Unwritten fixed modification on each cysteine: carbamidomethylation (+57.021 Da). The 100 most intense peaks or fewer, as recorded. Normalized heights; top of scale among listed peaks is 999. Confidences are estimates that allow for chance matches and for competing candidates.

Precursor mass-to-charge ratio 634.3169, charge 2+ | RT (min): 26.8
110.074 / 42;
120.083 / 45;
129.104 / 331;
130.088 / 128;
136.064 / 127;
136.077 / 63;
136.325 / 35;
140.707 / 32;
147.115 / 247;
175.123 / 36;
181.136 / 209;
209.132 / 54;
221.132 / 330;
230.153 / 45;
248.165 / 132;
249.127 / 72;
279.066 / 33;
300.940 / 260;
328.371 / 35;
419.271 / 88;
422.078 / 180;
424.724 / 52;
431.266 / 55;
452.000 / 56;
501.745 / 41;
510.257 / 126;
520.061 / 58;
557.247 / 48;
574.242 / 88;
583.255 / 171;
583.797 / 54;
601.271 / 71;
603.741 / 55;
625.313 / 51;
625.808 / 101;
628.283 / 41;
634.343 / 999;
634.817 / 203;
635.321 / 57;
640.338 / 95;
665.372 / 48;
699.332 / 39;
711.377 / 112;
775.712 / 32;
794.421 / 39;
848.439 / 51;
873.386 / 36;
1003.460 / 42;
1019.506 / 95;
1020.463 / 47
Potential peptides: {"TFGNHAAYSATK": 0.99}
PTMs: none
Elemental formula: C56H82N16O18
Calculated monoisotopic mass: 1266.5993 Da
Explained intensity: 42%
Order not shown by the fragments: G3-N4, Y8-A10
Peak labels: 147.115 y1, 248.165 y2, 640.338 y6, 711.377 y7, 848.439 y8, 424.724 y8^2, 1019.506 y10, 510.257 y10^2, 583.797 y11^2, 249.127 b2, 699.332 b7, 1020.463 b10, 129.104 y1-H2O, 130.088 y1-NH3, 230.153 y2-H2O, 501.745 y10-NH3^2, 221.132 a2, 625.313 p-H2O^2, 625.808 p-NH3^2, 110.074 immonium H, 120.083 immonium F, 136.077 immonium Y

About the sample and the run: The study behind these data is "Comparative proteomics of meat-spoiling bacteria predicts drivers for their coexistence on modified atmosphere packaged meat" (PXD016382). Sample conditions: material: bacterial cells; medium: meat simulation medium; time: exponential growth phase. Proteins were subjected to digestion with trypsin. MS/MS on Q Exactive HF-X, fragmentation by HCD.